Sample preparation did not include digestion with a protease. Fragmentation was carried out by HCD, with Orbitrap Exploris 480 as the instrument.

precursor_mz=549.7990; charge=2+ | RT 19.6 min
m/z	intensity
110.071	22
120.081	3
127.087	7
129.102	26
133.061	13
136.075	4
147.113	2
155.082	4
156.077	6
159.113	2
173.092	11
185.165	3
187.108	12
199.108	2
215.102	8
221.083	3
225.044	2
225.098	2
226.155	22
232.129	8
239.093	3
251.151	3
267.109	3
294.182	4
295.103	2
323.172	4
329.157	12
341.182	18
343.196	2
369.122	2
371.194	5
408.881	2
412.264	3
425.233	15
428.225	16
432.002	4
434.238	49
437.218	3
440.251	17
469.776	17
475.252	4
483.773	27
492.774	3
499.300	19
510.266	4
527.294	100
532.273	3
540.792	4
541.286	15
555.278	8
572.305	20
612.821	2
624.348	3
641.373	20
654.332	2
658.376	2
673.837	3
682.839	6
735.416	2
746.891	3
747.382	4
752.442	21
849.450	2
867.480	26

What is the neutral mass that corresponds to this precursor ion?
The m/z less the proton mass (1.00728), all multiplied by 2, is 1097.583 Da.

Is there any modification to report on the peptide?
None.

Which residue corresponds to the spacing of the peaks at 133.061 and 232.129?
Observed 99.068, residue mass 99.068, matched to valine (V).

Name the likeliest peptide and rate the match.
RGDVVPKDVN - almost certain, 99%

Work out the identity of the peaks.
mz,ion
133.061,y1
215.102,y2-NH3
226.155,int PK
232.129,y2
329.157,b3
341.182,int PKD
343.196,int KDV
371.194,int GDVV
425.233,b8-H2O^2+
428.225,b4
434.238,b8^2+
440.251,int VPKD
475.252,y4
483.773,b9^2+
499.300,a5
510.266,b5-NH3
527.294,b5
540.792,precursor-H2O^2+
541.286,precursor-NH3^2+
555.278,y5-NH3
572.305,y5
624.348,b6
735.416,b7-NH3
752.442,b7

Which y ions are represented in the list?
y1, y2, y4 and y5.

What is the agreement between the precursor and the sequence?
The calculated m/z equals 549.7987; accordingly, the error equals +0.5 ppm.